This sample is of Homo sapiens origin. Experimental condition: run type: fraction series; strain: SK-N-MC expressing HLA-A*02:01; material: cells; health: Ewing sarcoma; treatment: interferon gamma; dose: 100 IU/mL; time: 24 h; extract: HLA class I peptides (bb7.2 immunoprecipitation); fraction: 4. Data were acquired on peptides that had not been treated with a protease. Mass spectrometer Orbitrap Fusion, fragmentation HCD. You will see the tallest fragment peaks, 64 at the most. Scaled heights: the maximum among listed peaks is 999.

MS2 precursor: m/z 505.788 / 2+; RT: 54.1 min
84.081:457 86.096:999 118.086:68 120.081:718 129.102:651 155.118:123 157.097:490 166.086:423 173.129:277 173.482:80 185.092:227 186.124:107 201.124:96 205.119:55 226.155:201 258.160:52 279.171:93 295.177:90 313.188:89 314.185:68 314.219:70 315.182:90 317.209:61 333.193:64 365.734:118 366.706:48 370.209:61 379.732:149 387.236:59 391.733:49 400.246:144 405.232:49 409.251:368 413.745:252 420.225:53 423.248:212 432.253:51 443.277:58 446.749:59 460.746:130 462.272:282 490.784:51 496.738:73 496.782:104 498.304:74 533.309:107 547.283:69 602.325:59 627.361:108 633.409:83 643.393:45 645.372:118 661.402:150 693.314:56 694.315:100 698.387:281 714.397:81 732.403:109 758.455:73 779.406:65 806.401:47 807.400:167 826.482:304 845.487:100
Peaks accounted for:
imm(L/I): 86.096
imm(F): 120.081
a2+: 157.097
imm(K-NH3): 84.081
y1+: 166.086
y7+: 826.482
y8++: 462.272
y6+: 698.387
int. SL-CO: 173.129
y7++: 413.745
b2+: 185.092
b8++: 423.248
int. PK: 226.155
b6+: 645.372
b7+: 732.403
b6-H2O+: 627.361
int. KG: 186.124
precursor-H2O++: 496.782
b8+: 845.487
int. SL: 201.124
y2+: 279.171
b3-H2O+: 295.177
b3+: 313.188
b7-H2O+: 714.397
b5+: 498.304
int. KGK: 314.219
b6-H2O++: 314.185
int. GKF: 333.193
b4+: 370.209
int. GKFS: 420.225
y7-NH3++: 405.232
b7++: 366.706
Likeliest peptide: SPKGKFSLF
Confidence in the match: very strong, 99%
Formula: C49H75N11O12 | Calculated mass: 1009.5597 Da | Intensity explained: 66% | Protein match: Neuroblast differentiation-associated protein AHNAK (AHNAK, Q09666) | Position in protein: 5763-5771 | Organism: Homo sapiens | Neutral mass: 1009.561 Da